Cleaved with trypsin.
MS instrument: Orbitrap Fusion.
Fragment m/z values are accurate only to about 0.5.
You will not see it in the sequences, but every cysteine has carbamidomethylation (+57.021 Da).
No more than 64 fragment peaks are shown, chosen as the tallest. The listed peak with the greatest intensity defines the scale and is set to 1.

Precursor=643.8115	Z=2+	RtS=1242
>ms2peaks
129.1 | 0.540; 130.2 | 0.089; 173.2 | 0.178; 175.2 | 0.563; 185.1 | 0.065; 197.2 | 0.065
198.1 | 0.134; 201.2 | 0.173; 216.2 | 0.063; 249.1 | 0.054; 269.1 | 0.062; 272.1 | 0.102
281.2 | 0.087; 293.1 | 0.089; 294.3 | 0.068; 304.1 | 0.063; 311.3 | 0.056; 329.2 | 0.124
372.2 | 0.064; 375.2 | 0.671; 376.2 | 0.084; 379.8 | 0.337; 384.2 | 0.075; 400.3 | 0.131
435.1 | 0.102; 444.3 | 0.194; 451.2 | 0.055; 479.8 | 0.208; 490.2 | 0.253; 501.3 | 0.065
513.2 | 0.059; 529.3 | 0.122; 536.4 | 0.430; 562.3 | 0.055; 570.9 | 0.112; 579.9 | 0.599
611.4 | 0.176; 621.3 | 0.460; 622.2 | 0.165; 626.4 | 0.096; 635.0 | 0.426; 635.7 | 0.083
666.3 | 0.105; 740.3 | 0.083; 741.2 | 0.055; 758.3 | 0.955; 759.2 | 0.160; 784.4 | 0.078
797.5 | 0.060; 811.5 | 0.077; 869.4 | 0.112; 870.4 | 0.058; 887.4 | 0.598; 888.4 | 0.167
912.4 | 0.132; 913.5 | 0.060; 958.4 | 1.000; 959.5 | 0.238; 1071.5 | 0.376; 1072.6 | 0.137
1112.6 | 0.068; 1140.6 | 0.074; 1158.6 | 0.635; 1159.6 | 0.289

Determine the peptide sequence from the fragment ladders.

Precursor (2+) at m/z 643.8115: neutral mass 1285.608 Da.

y series from the C-terminal end, starting value H2O + H+ (19.018):
y1 175.2: +156.2 = R
y2 304.1: +128.9 = E
y3 375.2: +71.1 = A
y4 490.2: +115.0 = D
y5 621.3: +131.1 = M
y6 758.3: +137.0 = H
y7 887.4: +129.1 = E
y8 958.4: +71.0 = A
y9 1071.5: +113.1 = L/I
y10 1158.6: +87.1 = S
Subtract the last y ion from the whole peptide (MH+): 128.0 = K/Q

Here is the b series, read from the N-terminus and starting from a proton (1.007):
b2 216.2: +215.2 = possibly K/Q + S, or N + T
b3 329.2: +113.0 = L/I
b4 400.3: +71.1 = A
b5 529.3: +129.0 = E
b6 666.3: +137.0 = H
b7 797.5: +131.2 = M
b8 912.4: +114.9 = D
b10 1112.6: +200.2 = possibly A + E, or L/I + S, or T + V
Delta (MH+ - H2O - last b): 156.0 = R

The matched peptide reads KSLAEHMDAER and has a calculated mass of 1285.608 Da. The steps do not tell L from I or K from Q, so the letters chosen there are not shown by the ladders.

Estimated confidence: 99%
Matched peaks:
y(8) 958.4
y(6) 758.3
y(3) 375.2
y(10) 1158.6
y(10)++ 579.9
y(7) 887.4
y(1) 175.2
y(5) 621.3
y(9)++ 536.4
precursor-H2O++ 635.0
y(9) 1071.5
y(6)++ 379.8
y(10) iso1 1159.6
y(4) 490.2
y(8) iso1 959.5
y(8)++ 479.8
y(7)++ 444.3
y(7) iso1 888.4
y(5) iso1 622.2
y(6) iso1 759.2
y(9) iso1 1072.6
b(2)-H2O 198.1
b(8) 912.4
b(4) 400.3
b(3) 329.2
b(5) 529.3
y(10)-H2O++ 570.9
y(7)-H2O 869.4
b(6) 666.3
y(3) iso1 376.2
y(6)-H2O 740.3
y(10)-H2O 1140.6
b(10) 1112.6
a(5) 501.3
a(4) 372.2
y(2) 304.1
b(2) 216.2
b(8) iso1 913.5
b(7) 797.5